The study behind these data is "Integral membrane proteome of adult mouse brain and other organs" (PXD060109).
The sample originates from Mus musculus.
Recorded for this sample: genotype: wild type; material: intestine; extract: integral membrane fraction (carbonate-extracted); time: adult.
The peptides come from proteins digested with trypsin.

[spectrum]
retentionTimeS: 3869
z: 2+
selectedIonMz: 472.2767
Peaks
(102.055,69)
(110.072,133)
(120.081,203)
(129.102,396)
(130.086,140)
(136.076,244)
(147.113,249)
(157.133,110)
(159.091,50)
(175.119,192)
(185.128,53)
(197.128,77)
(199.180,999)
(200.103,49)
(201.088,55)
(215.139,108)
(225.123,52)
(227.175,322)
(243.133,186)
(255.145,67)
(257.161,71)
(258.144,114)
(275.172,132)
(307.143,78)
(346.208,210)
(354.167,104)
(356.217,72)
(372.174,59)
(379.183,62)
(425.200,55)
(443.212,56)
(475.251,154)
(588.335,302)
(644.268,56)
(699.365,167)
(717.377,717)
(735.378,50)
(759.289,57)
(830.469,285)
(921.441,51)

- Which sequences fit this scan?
  1) LLELEAQK	0.99

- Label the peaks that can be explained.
  102.055: imm E, 129.102: y_1-H2O, 130.086: y_1-NH3, 147.113: y_1, 199.180: a_2, 200.103: internal AQ, 201.088: internal EA, 215.139: internal LE-CO, 225.123: internal LE-H2O, 227.175: b_2, 243.133: internal LE, 257.161: y_2-H2O, 258.144: y_2-NH3, 275.172: y_2, 346.208: y_3, 354.167: internal ELE-H2O, 356.217: b_3, 372.174: internal ELE, 443.212: internal ELEA, 475.251: y_4, 588.335: y_5, 699.365: y_6-H2O, 717.377: y_6, 830.469: y_7

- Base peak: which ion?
  m/z 199.180 is identified as a_2, representing the first 2 residues (LL), charge 1+, minus CO.

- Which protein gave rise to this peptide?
  N-acetyllactosaminide beta-1,3-N-acetylglucosaminyltransferase 3 (B3gnt3, Q5JCS9), residues 162 to 169.

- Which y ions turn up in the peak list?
  y1, y2, y3, y4, y5, y6 and y7.

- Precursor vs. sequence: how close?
  Calc. m/z 472.2766, error +0.3 ppm.